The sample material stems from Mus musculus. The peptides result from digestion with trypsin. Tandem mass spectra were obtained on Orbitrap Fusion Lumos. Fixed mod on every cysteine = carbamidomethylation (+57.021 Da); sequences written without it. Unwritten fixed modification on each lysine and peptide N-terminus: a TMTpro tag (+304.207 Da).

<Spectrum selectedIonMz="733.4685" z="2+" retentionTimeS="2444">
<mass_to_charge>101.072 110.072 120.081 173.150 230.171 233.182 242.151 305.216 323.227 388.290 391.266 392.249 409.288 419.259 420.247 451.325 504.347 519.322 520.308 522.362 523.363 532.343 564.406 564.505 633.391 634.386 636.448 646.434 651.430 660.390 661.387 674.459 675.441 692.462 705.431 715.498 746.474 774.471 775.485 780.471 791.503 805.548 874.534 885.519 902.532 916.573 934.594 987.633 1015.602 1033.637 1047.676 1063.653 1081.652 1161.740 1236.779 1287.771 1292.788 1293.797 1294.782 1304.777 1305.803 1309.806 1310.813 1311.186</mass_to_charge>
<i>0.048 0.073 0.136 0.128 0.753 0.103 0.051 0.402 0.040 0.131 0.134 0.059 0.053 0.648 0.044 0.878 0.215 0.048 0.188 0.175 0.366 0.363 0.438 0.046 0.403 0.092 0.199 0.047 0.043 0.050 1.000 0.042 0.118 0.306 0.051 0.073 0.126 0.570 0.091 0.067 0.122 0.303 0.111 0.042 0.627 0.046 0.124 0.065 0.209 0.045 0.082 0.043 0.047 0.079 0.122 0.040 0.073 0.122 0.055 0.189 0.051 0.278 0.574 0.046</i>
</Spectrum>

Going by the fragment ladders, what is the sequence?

In neutral form, the 2+ precursor at m/z 733.4685 has a mass of 1464.922 Da.

y series, C-terminal residue first, counted from water plus a proton (19.018):
y1 451.325: +432.307 = K(+304.21)
y2 564.406: +113.081 = L/I
y3 692.462: +128.056 = Q
y4 805.548: +113.086 = L/I
y5 934.594: +129.046 = E
y6 1047.676: +113.082 = L/I
Mass difference, last y ion to MH+: 418.25 = N with the terminal +304.21

The b-ion series, read from the N-terminus, with a start of 1.007 (one proton):
b1 419.259: +418.252 = N with the terminal +304.21
b2 532.343: +113.084 = L/I
b3 661.387: +129.044 = E
b4 774.471: +113.084 = L/I
b5 902.532: +128.061 = Q
Remainder from the last b ion to MH+ minus water: 545.39 = a gap (could be K(+304.21) + L/I, in either order)

matched_peptide = NLELQLK; calculated_mass = 1464.916 Da. The steps do not tell L from I, so the letters chosen there are not shown by the ladders.

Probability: 99%
What each peak is:
Imm-Q	101.07
int LQ	242.15
whole tag	305.22
a1	391.27
b1	419.26
y1	451.33
a2	504.35
b2	532.34
y2	564.41
a3	633.39
b3	661.39
y3-H2O	674.46
y3-NH3	675.44
y3	692.46
a4	746.47
b4	774.47
y4	805.55
a5	874.53
b5	902.53
y5	934.59
y6	1047.68